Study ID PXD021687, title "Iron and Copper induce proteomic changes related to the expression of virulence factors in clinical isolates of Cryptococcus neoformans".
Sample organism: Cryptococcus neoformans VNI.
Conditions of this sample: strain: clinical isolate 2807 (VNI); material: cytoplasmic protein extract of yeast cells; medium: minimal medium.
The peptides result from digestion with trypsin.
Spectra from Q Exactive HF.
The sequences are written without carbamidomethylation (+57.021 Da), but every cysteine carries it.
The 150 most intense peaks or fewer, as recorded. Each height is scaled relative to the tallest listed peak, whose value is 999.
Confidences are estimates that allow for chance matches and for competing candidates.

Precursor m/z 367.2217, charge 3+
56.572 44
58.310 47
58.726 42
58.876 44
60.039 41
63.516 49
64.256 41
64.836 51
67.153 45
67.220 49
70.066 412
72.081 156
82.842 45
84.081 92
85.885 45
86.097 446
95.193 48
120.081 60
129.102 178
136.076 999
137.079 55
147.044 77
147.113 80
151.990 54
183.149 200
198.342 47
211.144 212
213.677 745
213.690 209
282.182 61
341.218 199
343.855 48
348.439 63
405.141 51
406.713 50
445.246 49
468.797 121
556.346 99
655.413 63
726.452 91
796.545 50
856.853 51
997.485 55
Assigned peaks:
ion	m/z
y1	147.11
y3	341.22
y5	556.35
y6	655.41
y7	726.45
y9++	468.80
b4	445.25
y1-H2O	129.10
internal PL-CO	183.15
internal PL	211.14
internal PLA	282.18
imm P	70.07
imm V	72.08
imm K-NH3	84.08
imm L/I	86.10
imm Y	136.08
imm Y isotope	137.08
Candidate peptides:
1. YPLAVSKPPK (99%)
Mods: none
Elemental formula: C53H86N12O13
Mass error: -0.4 ppm
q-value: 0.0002
Protein match: Nucleic acid-binding protein (CNAG_01291, J9VN29)
Protein positions: 48-57
Order not shown by the fragments: P2-L3, S6-K7